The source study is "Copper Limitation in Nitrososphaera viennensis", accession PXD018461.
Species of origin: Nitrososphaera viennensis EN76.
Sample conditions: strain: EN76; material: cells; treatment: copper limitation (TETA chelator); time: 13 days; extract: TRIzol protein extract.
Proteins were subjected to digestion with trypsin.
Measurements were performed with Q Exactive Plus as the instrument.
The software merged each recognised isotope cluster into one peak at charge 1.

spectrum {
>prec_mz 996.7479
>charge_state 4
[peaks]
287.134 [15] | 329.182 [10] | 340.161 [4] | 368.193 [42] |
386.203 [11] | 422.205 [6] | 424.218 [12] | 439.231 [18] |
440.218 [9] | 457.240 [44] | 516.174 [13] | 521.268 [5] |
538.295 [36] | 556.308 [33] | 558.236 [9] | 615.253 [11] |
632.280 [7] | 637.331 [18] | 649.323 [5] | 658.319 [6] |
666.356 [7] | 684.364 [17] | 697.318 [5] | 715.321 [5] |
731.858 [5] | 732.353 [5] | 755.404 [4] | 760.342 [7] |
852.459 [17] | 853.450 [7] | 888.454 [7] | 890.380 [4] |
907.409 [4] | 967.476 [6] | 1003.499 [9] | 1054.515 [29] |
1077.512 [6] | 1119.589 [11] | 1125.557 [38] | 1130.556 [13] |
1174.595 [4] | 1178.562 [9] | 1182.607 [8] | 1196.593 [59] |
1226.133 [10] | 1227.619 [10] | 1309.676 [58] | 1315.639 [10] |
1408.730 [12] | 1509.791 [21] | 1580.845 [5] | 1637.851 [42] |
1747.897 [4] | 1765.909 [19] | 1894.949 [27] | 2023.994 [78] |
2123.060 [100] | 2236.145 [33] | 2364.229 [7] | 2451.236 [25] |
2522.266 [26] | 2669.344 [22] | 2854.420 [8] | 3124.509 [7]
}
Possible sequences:
* NATVAVQGFGNAGQFASQLVEEQGATVIAASDSKGGVYNK (confidence 0.99)
Elemental formula: C172H271N49O60
Precursor error: -0.9 ppm
Intensity explained: 84%
Bond coverage: 26 of 39
From protein: Glutamate dehydrogenase (gdhA, A0A060HPJ2)
Position in protein: 212-251
Species: Nitrososphaera viennensis
Observed mass: 3982.962 Da
Fragment matches: 287.134: b(3), 329.182: int SQL, 368.193: b(4)-H2O, 386.203: b(4), 424.218: y(3), 439.231: b(5)-H2O, 440.218: b(5)-NH3, 457.240: b(5), 538.295: b(6)-H2O, 556.308: b(6), 637.331: y(6), 666.356: b(7)-H2O, 684.364: b(7), 755.404: y(15)²⁺, 852.459: y(8), 888.454: b(9), 967.476: y(9), 1003.499: y(20)-H2O²⁺, 1054.515: y(10), 1125.557: y(11), 1130.556: b(12), 1182.607: y(23)²⁺, 1196.593: y(12), 1226.133: y(24)²⁺, 1309.676: y(13), 1315.639: b(14), 1509.791: y(15), 1637.851: y(17), 1747.897: y(18)-H2O, 1765.909: y(18), 1894.949: y(19), 2023.994: y(20), 2123.060: y(21), 2236.145: y(22), 2451.236: y(24), 2522.266: y(25), 2669.344: y(26), 2854.420: y(28)